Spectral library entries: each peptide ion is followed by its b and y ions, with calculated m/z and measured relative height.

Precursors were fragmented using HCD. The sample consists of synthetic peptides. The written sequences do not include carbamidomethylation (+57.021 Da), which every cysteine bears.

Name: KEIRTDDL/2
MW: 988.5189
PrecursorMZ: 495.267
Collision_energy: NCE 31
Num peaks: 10
132.102 9 y1
247.129 3 y2
258.145 9 b2
372.206 12 b6(2+)
429.719 44 b7(2+)
619.305 15 y5
732.389 65 y6
743.405 9 b6
858.432 9 b7
861.431 100 y7

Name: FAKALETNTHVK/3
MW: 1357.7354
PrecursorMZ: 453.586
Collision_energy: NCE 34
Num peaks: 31
147.113 100 y1
192.124 20 y3(2+)
219.113 63 b2
242.648 17 y4(2+)
246.181 90 y2
266.168 5 b5(2+)
299.669 16 y5(2+)
330.689 17 b6(2+)
347.208 24 b3
350.193 33 y6(2+)
381.213 9 b7(2+)
383.240 85 y3
414.714 5 y7(2+)
418.245 89 b4
471.256 9 y8(2+)
484.288 92 y4
488.759 4 b9(2+)
506.775 11 y9(2+)
531.329 52 b5
557.288 5 b10(2+)
570.822 44 y10(2+)
598.331 97 y5
606.341 31 y11(2+)
660.372 35 b6
699.378 96 y6
761.419 7 b7
828.421 46 y7
875.462 3 b8
941.505 25 y8
976.510 8 b9
1012.542 42 y9

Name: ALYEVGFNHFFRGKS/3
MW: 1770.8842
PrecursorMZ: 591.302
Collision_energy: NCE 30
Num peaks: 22
106.050 1 y1
185.128 33 b2
234.145 2 y2
291.166 3 y3
348.192 7 b3
439.735 4 y7(2+)
447.267 4 y4
477.234 5 b4
496.757 6 y8(2+)
570.291 6 y9(2+)
594.336 10 y5
598.802 50 y10(2+)
648.336 72 y11(2+)
712.857 42 y12(2+)
741.404 12 y6
794.389 100 y13(2+)
850.931 3 y14(2+)
878.463 7 y7
992.506 5 y8
1139.574 1 y9
1196.596 6 y10
1295.664 2 y11

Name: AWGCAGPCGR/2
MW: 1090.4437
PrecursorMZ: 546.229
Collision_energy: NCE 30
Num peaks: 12
175.119 3 y1
232.140 3 y2
258.124 29 b2
315.145 3 b3
389.160 2 y7(2+)
475.176 3 b4
489.224 12 y4
510.711 5 y9(2+)
546.245 40 y5
617.282 33 y6
777.313 13 y7
834.335 100 y8

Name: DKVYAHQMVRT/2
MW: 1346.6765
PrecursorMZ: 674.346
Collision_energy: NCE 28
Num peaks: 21
120.066 2 y1
244.129 42 b2
276.167 14 y2
343.198 51 b3
375.235 6 y3
386.200 10 y6(2+)
421.711 7 b7(2+)
503.250 26 y8(2+)
506.276 29 y4
552.785 61 y9(2+)
577.298 17 b5
614.816 29 b10(2+)
616.832 57 y10(2+)
634.334 32 y5
714.357 16 b6
771.393 66 y6
842.416 65 b7
973.456 4 b8
1005.493 100 y8
1072.524 7 b9
1104.562 28 y9